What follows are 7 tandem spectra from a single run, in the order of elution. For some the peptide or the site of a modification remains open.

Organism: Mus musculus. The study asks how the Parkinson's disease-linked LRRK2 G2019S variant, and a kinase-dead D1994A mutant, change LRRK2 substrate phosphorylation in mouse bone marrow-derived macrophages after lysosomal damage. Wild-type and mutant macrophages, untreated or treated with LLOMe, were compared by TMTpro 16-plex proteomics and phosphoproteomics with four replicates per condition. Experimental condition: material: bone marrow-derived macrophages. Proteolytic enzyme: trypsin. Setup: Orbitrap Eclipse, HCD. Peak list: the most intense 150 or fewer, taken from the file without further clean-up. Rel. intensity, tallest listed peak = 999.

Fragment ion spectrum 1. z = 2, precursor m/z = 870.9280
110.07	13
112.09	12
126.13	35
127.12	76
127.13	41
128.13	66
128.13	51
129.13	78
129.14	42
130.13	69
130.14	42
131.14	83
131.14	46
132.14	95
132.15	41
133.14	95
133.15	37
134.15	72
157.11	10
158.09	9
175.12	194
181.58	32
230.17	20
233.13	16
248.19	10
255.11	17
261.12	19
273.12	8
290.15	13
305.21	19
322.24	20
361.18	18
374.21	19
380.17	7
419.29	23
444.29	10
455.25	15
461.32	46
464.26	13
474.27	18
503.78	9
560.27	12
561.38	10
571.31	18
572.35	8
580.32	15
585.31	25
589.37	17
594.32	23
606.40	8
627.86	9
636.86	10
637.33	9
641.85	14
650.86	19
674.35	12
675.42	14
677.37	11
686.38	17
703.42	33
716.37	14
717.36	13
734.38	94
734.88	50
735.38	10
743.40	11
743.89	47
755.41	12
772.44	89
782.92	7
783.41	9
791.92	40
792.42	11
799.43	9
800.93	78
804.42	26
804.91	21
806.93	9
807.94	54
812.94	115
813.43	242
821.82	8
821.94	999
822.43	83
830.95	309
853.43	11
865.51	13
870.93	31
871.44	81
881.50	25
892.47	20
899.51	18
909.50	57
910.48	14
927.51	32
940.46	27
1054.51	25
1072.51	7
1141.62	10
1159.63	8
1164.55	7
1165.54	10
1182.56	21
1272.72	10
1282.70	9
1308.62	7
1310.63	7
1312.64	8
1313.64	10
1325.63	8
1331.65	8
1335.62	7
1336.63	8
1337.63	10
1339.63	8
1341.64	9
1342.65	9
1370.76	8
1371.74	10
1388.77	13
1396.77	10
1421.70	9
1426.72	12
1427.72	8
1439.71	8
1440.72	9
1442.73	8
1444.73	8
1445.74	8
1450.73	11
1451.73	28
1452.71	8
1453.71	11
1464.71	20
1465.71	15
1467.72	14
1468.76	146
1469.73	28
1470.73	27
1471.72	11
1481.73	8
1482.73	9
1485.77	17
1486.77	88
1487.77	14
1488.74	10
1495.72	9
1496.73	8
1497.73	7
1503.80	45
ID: [TMTpro]-RQNS[Phospho]HPYLADR - confident
Mods: a TMTpro tag on the N-terminus and phosphorylation on S4 | Error: -0.8 ppm | Bond coverage: 9 of 10
Peak labels: 821.94 parent-H3PO4²⁺, 175.12 y1, 1468.76 b10-H3PO4, 133.14 reporter, 132.14 reporter, 734.38 y6, 772.44 b4-H3PO4, 131.14 reporter, 822.43 parent-H3PO4²⁺ iso1, 129.13 reporter, 127.12 reporter, 134.15 reporter, 130.13 reporter, 128.13 reporter, 909.50 b5-H3PO4, 128.13 reporter, 131.14 reporter, 461.32 b1, 129.14 reporter, 130.14 reporter, 127.13 reporter, 132.15 reporter, 133.15 reporter, 126.13 reporter, 703.42 b3, 870.93 parent²⁺, 940.46 y8-H3PO4, 585.31 b7-H3PO4²⁺, 1054.51 y9-H3PO4, 1182.56 y10-H3PO4, 305.21 intact tag, 374.21 int PYL, 261.12 int PY, 474.27 y4, 361.18 y3, 589.37 b2, 233.13 int PY-CO, 455.25 b5-H3PO4²⁺, 675.42 a3, 641.85 b8-H3PO4²⁺, 716.37 y6-H2O, 290.15 y2, 717.36 y6-NH3, 110.07 immonium H, 560.27 int PYLAD, 112.09 immonium R-NH3, 853.43 y7-H2O, 677.37 b9-H3PO4²⁺, 157.11 y1-H2O, 561.38 a2, 503.78 b6-H3PO4²⁺, 158.09 y1-NH3, 1282.70 b8-H3PO4, 637.33 y5, 572.35 b2-NH3, 273.12 y2-NH3

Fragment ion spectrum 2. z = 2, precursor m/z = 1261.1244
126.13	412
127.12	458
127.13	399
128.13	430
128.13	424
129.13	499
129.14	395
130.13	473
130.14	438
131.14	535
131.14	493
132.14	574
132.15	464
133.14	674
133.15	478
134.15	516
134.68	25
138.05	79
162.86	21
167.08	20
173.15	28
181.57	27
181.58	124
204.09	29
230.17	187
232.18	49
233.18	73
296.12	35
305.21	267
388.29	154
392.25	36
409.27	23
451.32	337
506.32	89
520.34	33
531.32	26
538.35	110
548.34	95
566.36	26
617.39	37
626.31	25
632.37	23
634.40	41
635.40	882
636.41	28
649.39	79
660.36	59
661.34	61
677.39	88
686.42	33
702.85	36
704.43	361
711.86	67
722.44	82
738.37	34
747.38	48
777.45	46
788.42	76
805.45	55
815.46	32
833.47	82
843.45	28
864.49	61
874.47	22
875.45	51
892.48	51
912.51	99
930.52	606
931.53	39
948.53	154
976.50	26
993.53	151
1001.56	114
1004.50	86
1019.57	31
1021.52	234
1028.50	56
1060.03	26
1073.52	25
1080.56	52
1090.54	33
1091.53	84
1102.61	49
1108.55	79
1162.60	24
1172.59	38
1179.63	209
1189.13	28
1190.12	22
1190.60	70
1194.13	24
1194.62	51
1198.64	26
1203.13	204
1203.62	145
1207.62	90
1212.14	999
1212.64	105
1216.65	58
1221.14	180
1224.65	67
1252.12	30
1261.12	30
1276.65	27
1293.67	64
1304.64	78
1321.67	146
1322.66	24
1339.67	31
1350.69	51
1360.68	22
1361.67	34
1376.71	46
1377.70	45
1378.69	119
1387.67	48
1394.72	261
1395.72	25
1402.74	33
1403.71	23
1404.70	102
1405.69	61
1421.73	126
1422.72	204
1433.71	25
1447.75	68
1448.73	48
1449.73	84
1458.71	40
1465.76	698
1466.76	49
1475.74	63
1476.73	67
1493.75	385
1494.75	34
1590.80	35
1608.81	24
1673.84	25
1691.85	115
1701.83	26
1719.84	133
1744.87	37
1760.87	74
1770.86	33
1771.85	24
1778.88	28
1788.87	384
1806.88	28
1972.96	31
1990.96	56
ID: [TMTpro]-SREQSESVNTAPES[Phospho]PSK[TMTpro] - confident
Mods: a TMTpro tag on the N-terminus, phosphorylation on S14 and a TMTpro tag on K17 | Error: -0.5 ppm | Bond coverage: 16 of 16
Peak labels: 1212.14 parent-H3PO4²⁺, 635.40 y3, 1465.76 a11, 133.14 reporter, 930.52 y6-H3PO4, 132.14 reporter, 131.14 reporter, 134.15 reporter, 129.13 reporter, 131.14 reporter, 133.15 reporter, 130.13 reporter, 132.15 reporter, 127.12 reporter, 130.14 reporter, 128.13 reporter, 128.13 reporter, 126.13 reporter, 127.13 reporter, 129.14 reporter, 1493.75 b11, 1788.87 b14-H3PO4, 704.43 y4-H3PO4, 451.32 y1, 305.21 intact tag, 1394.72 a10, 1021.52 b6, 1179.63 a8, 1422.72 b10, 993.53 a6, 1321.67 b9, 1719.84 b13, 1691.85 a13, 1001.56 y7-H3PO4, 538.35 y2, 1212.64 parent-H3PO4²⁺ iso1, 1404.70 b10-H2O, 548.34 b2, 1207.62 b8, 677.39 b3, 1004.50 b6-NH3, 1091.53 b7-NH3, 833.47 y5-H3PO4, 1108.55 b7, 649.39 a3, 1304.64 b9-NH3, 788.42 b4-NH3, 1190.60 b8-NH3, 1476.73 b11-NH3, 711.86 b10²⁺, 1293.67 a9, 1475.74 b11-H2O, 864.49 a5, 661.34 b9²⁺, 660.36 b3-NH3, 1216.65 y9-H3PO4, 1028.50 y6, 805.45 b4, 1080.56 a7, 875.45 b5-NH3, 892.48 b5, 1466.76 a11 iso1, 1102.61 y8-H3PO4, 747.38 b11²⁺, 777.45 a4, 931.53 y6-H3PO4 iso1, 617.39 y3-H2O, 392.25 b1, 702.85 b10-H2O²⁺, 1590.80 b12, 738.37 b11-H2O²⁺, 1494.75 b11 iso1, 1090.54 b7-H2O, 1402.74 y11-H3PO4, 520.34 y2-H2O, 1972.96 b16-H3PO4, 1261.12 parent²⁺, 1252.12 parent-H2O²⁺, 636.41 y3 iso1, 1701.83 b13-H2O, 531.32 b2-NH3, 1395.72 a10 iso1, 1322.66 b9 iso1, 874.47 b5-H2O

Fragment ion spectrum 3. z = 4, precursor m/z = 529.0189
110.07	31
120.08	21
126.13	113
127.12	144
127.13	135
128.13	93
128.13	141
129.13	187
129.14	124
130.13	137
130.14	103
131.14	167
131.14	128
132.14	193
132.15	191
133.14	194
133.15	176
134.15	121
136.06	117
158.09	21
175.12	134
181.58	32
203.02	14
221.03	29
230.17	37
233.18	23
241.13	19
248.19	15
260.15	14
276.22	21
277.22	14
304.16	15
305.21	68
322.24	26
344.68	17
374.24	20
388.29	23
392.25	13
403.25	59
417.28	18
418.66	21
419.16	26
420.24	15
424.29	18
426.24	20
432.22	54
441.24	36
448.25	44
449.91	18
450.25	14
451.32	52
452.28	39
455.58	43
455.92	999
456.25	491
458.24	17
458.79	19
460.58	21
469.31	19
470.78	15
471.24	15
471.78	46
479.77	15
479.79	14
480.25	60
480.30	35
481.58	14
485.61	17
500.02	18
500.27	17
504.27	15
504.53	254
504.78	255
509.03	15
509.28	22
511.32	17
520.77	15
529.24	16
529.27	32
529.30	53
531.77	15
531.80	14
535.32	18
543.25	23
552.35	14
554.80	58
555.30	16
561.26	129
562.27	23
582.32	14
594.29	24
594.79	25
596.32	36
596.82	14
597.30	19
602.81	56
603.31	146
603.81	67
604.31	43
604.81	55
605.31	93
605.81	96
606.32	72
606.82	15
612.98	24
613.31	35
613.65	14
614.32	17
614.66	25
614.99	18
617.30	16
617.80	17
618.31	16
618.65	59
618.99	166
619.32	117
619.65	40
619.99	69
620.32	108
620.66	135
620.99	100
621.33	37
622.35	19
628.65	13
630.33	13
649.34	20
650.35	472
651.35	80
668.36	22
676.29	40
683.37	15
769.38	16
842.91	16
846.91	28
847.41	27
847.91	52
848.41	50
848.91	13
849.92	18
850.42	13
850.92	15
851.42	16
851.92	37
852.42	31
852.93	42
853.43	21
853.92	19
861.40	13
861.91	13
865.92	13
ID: [TMTpro]-FT[Phospho]DTRK[TMTpro]DEQER - probable; else [TMTpro]-FTDT[Phospho]RK[TMTpro]DEQER - unlikely
Mods: a TMTpro tag on the N-terminus, phosphorylation on T2 and a TMTpro tag on K6 | Error: -1.6 ppm | Bond coverage: 8 of 10
Peak labels under the best match: 455.92 y8³⁺, 456.25 y8³⁺ iso1, 650.35 b3-H3PO4, 504.78 parent-H3PO4⁴⁺ iso1, 504.53 parent-H3PO4⁴⁺, 133.14 reporter, 132.14 reporter, 132.15 reporter, 129.13 reporter, 133.15 reporter, 131.14 reporter, 127.12 reporter, 128.13 reporter, 130.13 reporter, 127.13 reporter, 175.12 y1, 561.26 y4, 131.14 reporter, 129.14 reporter, 134.15 reporter, 126.13 reporter, 130.14 reporter, 128.13 reporter, 651.35 b3-H3PO4 iso1, 305.21 intact tag, 554.80 y6²⁺, 432.22 y3, 676.29 y5, 452.28 b1, 562.27 y4 iso1, 543.25 y4-H2O, 120.08 immonium F, 158.09 y1-NH3, 535.32 b2-H3PO4, 424.29 a1, 555.30 y6²⁺ iso1, 304.16 y2, 683.37 y8²⁺

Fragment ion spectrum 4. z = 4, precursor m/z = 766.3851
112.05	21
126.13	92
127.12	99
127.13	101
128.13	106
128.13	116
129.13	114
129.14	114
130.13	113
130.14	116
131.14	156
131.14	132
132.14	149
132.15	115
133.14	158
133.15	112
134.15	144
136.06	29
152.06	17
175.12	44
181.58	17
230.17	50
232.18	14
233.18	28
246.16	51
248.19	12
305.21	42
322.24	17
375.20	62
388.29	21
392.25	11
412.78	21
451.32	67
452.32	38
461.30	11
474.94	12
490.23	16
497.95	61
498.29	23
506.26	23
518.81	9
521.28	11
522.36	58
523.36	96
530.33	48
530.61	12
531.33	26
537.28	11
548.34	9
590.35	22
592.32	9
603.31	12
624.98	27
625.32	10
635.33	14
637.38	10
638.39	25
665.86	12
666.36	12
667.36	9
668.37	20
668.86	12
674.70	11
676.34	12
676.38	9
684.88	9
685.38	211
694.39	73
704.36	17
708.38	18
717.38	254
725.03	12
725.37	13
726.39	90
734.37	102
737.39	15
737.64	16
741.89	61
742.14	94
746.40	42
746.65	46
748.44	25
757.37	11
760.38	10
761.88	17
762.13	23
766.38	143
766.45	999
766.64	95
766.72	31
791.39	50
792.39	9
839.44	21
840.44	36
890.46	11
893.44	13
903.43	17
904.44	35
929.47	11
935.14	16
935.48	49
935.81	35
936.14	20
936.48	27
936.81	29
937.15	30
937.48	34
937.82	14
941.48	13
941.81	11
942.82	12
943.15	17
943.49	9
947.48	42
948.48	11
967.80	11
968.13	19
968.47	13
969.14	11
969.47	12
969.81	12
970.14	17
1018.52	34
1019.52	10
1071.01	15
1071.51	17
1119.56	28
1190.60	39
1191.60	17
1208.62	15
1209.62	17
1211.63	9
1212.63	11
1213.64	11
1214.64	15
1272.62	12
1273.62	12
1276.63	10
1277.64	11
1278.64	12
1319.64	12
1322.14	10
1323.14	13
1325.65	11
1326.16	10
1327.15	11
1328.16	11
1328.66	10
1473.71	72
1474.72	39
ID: [TMTpro]-SK[TMTpro]PEESRS[Phospho]PGEATAGVSTLDEAR - probable; else [TMTpro]-SK[TMTpro]PEES[Phospho]RSPGEATAGVSTLDEAR - unlikely
Mods: a TMTpro tag on the N-terminus, a TMTpro tag on K2 and phosphorylation on S8 | Error: -3.3 ppm | Bond coverage: 19 of 22
Peak labels under the best match: 133.14 reporter, 131.14 reporter, 132.14 reporter, 134.15 reporter, 131.14 reporter, 130.14 reporter, 128.13 reporter, 132.15 reporter, 129.13 reporter, 129.14 reporter, 130.13 reporter, 133.15 reporter, 128.13 reporter, 127.13 reporter, 127.12 reporter, 742.14 parent-H3PO4⁴⁺ iso1, 126.13 reporter, 1473.71 y15, 375.20 y3, 741.89 parent-H3PO4⁴⁺, 246.16 y2, 791.39 y7, 175.12 y1, 947.48 y9, 305.21 intact tag, 1474.72 y15 iso1, 1190.60 y12, 1018.52 y10, 1119.56 y11, 624.98 b11³⁺, 762.13 parent-NH3⁴⁺, 590.35 b5²⁺, 412.78 b2²⁺, 704.36 y6, 761.88 parent-H2O⁴⁺, 1071.51 y21-H3PO4²⁺ iso1, 1191.60 y12 iso1, 490.23 y4, 1071.01 y21-H3PO4²⁺, 893.44 y18-H3PO4²⁺, 725.37 b15³⁺ iso1, 603.31 y5, 530.61 b8³⁺, 1278.64 b19-NH3²⁺, 1319.64 y13, 474.94 b7³⁺, 725.03 b15³⁺, 890.46 y8, 929.47 y9-H2O, 948.48 y9 iso1, 392.25 b1, 1327.15 y22-H2O²⁺, 461.30 b3²⁺, 625.32 b11³⁺ iso1, 1019.52 y10 iso1, 792.39 y7 iso1

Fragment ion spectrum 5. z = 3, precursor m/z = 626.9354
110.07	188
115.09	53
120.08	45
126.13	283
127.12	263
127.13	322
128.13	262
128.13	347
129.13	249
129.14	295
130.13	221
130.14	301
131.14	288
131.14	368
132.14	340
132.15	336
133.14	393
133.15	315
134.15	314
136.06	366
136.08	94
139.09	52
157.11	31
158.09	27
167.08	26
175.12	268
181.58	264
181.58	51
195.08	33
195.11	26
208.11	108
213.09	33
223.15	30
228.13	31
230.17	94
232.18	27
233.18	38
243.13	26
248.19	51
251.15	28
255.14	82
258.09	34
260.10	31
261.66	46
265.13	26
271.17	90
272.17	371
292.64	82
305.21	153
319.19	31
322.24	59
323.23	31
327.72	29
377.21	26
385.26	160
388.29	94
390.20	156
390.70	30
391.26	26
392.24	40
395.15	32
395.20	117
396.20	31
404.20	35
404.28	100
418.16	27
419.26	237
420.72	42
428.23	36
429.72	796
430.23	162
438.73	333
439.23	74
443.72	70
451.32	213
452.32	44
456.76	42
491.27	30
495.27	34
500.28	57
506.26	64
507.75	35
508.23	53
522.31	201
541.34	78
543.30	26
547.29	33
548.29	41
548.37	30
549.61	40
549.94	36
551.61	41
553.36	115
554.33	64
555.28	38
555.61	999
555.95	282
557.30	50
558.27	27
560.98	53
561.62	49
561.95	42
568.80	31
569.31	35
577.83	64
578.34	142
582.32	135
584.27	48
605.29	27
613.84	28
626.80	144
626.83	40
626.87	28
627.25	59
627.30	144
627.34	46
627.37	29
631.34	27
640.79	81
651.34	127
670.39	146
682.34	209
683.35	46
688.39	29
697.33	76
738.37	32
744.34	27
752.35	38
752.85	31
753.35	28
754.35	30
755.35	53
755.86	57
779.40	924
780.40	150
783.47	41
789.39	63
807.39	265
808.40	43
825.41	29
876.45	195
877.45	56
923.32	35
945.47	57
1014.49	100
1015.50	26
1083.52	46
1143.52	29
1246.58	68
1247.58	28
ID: [TMTpro]-NYS[Phospho]SS[Phospho]PPC[Carbamidomethyl]HLPR - likely; else [TMTpro]-NYSS[Phospho]S[Phospho]PPC[Carbamidomethyl]HLPR - unlikely
Peak labels under the best match: 779.40 y6, 133.14 reporter, 272.17 y2, 131.14 reporter, 128.13 reporter, 132.14 reporter, 132.15 reporter, 438.73 y7²⁺, 127.13 reporter, 133.15 reporter, 134.15 reporter, 130.14 reporter, 129.14 reporter, 131.14 reporter, 126.13 reporter, 175.12 y1, 127.12 reporter, 128.13 reporter, 129.13 reporter, 419.26 b1, 130.13 reporter, 682.34 y5, 522.31 y4, 876.45 y7, 110.07 immonium H, 385.26 y3, 390.20 y6²⁺, 305.21 intact tag, 780.40 y6 iso1, 582.32 b2, 651.34 b3-H3PO4, 136.08 immonium Y, 255.14 y2-NH3, 439.23 y7²⁺ iso1, 554.33 a2, 945.47 y8-H3PO4, 877.45 y7 iso1, 508.23 int PC[Carbamidomethyl]HL, 261.66 y4²⁺, 683.35 y5 iso1, 395.15 int PC[Carbamidomethyl]H, 738.37 b4-H3PO4, 157.11 y1-H2O, 390.70 y6²⁺ iso1, 605.29 int PPC[Carbamidomethyl]HL, 158.09 y1-NH3, 391.26 a1

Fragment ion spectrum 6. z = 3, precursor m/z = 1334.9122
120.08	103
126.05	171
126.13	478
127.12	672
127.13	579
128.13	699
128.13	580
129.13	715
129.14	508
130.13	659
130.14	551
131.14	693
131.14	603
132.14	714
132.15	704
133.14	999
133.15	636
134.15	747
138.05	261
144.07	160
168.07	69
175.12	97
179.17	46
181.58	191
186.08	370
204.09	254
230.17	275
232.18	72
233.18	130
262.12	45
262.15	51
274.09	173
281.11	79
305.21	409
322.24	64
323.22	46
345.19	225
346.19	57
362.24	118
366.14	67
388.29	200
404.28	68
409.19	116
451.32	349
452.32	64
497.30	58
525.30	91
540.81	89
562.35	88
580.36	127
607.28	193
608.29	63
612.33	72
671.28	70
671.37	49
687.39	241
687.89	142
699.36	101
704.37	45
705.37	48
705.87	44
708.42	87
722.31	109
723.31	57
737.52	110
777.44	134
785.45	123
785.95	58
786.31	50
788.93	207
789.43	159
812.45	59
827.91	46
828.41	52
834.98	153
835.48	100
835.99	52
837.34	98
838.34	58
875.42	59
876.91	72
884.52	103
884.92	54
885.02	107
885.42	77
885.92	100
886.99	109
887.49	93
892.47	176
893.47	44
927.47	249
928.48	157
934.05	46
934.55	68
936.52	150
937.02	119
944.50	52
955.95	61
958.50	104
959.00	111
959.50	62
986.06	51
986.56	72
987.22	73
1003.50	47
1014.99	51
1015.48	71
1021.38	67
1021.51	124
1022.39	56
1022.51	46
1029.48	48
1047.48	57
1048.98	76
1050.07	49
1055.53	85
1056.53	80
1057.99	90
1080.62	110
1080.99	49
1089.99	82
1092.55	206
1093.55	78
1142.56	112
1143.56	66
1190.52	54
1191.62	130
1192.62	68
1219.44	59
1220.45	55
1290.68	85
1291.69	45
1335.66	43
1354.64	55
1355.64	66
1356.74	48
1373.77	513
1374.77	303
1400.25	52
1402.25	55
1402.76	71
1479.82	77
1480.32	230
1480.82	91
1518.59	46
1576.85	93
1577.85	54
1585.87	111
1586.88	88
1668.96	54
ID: [TMTpro]-GYSSLDQSPDEK[TMTpro]PLVALDT[Phospho]DS[Phospho]DDDFDM[Oxidation]SR - probable
Mods: a TMTpro tag on the N-terminus, a TMTpro tag on K12, phosphorylation on T19, phosphorylation on S21 and oxidation on M27 | Error: -3.8 ppm | Bond coverage: 15 of 28
Peak labels: 133.14 reporter, 134.15 reporter, 129.13 reporter, 132.14 reporter, 132.15 reporter, 128.13 reporter, 131.14 reporter, 127.12 reporter, 130.13 reporter, 133.15 reporter, 131.14 reporter, 128.13 reporter, 127.13 reporter, 130.14 reporter, 129.14 reporter, 126.13 reporter, 305.21 intact tag, 927.47 b6, 345.19 y3-CH4SO, 607.28 y5-CH4SO, 928.48 b6 iso1, 362.24 b1, 409.19 y3, 1142.56 b8, 959.00 b12²⁺ iso1, 722.31 y6-CH4SO, 958.50 b12²⁺, 120.08 immonium F, 699.36 b4, 837.34 y7-CH4SO, 175.12 y1, 525.30 b2, 1055.53 b7, 1056.53 b7 iso1, 612.33 b3, 671.28 y5, 1143.56 b8 iso1, 1355.64 b10 iso1, 608.29 y5-CH4SO iso1, 959.50 b12²⁺ iso2, 812.45 b5, 497.30 a2, 838.34 y7-CH4SO iso1, 723.31 y6-CH4SO iso1, 346.19 y3-CH4SO iso1, 1354.64 b10, 262.15 y2, 786.31 y6, 671.37 a4

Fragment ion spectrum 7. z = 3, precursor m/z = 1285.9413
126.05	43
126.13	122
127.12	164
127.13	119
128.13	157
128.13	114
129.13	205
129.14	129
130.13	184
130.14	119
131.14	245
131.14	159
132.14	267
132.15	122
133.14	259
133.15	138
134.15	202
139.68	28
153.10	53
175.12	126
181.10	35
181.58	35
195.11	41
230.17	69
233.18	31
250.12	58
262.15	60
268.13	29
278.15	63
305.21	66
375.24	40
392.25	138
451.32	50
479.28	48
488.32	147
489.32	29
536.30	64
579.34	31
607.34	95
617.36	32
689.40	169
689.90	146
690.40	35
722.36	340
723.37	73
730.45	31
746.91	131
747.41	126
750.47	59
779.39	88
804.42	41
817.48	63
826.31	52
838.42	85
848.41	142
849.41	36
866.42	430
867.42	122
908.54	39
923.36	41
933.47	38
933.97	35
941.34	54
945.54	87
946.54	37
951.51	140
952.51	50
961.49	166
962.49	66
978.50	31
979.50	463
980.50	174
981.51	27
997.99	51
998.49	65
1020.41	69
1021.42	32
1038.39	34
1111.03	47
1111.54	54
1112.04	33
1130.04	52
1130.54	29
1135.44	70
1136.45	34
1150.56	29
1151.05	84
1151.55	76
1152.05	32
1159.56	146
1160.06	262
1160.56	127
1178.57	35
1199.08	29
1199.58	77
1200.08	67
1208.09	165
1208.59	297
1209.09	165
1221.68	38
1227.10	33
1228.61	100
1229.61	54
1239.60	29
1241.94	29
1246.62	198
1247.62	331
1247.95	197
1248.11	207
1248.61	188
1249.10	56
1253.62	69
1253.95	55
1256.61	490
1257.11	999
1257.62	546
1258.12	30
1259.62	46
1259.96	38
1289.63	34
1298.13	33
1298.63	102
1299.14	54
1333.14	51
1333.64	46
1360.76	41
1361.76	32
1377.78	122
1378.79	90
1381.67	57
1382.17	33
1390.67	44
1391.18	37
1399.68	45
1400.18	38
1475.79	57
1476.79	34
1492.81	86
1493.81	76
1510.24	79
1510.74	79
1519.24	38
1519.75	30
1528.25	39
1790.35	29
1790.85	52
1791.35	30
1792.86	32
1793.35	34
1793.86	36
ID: [TMTpro]-SSGADGSLPST[Phospho]PPPPEEEEDDLYRQSLEIISR - confident
Mods: a TMTpro tag on the N-terminus and phosphorylation on T11 | Error: -1.0 ppm | Bond coverage: 25 of 31
Peak labels: 1257.11 y21²⁺ iso1, 1257.62 y21²⁺ iso2, 1256.61 y21²⁺, 979.50 b8, 866.42 b7, 722.36 b5, 1247.62 y21-H2O²⁺, 1208.59 y20²⁺ iso1, 132.14 reporter, 1160.06 y19²⁺ iso1, 133.14 reporter, 131.14 reporter, 1248.11 y21-H2O²⁺ iso1, 129.13 reporter, 134.15 reporter, 1246.62 b11-H3PO4, 1248.61 y21-H2O²⁺ iso2, 130.13 reporter, 980.50 b8 iso1, 689.40 y11²⁺, 961.49 b8-H2O, 1208.09 y20²⁺, 1209.09 y20²⁺ iso2, 127.12 reporter, 131.14 reporter, 128.13 reporter, 488.32 y4, 1159.56 y19²⁺, 689.90 y11²⁺ iso1, 848.41 b7-H2O, 951.51 a8, 133.15 reporter, 392.25 b1, 746.91 y12²⁺, 129.14 reporter, 1160.56 y19²⁺ iso2, 175.12 y1, 747.41 y12²⁺ iso1, 126.13 reporter, 867.42 b7 iso1, 1377.78 y11, 132.15 reporter, 130.14 reporter, 127.13 reporter, 128.13 reporter, 607.34 b4, 1378.79 y11 iso1, 779.39 b6, 945.54 y8, 1492.81 y12, 838.42 a7, 1151.05 y19-NH3²⁺, 1199.58 y20-NH3²⁺, 1493.81 y12 iso1, 1151.55 y19-NH3²⁺ iso1, 723.37 b5 iso1, 1200.08 y20-NH3²⁺ iso1, 305.21 intact tag, 962.49 b8-H2O iso1, 998.49 y16²⁺ iso1, 536.30 b3, 817.48 y7, 262.15 y2, 1475.79 y12-NH3, 1249.10 y21-H2O²⁺ iso3, 1111.54 y18²⁺ iso1, 997.99 y16²⁺, 952.51 a8 iso1, 479.28 b2, 1111.03 y18²⁺, 804.42 y13²⁺, 195.11 int PP, 1360.76 y11-NH3, 375.24 y3, 933.47 y15²⁺, 946.54 y8 iso1, 849.41 b7-H2O iso1, 933.97 y15²⁺ iso1, 690.40 y11²⁺ iso2, 1476.79 y12-NH3 iso1, 1298.13 y22-H3PO4²⁺, 1112.04 y18²⁺ iso2, 1152.05 y19-NH3²⁺ iso2, 617.36 y5, 1361.76 y11-NH3 iso1, 579.34 a4, 730.45 y6, 1258.12 y21²⁺ iso3, 1150.56 y19-H2O²⁺, 489.32 y4 iso1, 1199.08 y20-H2O²⁺, 981.51 b8 iso2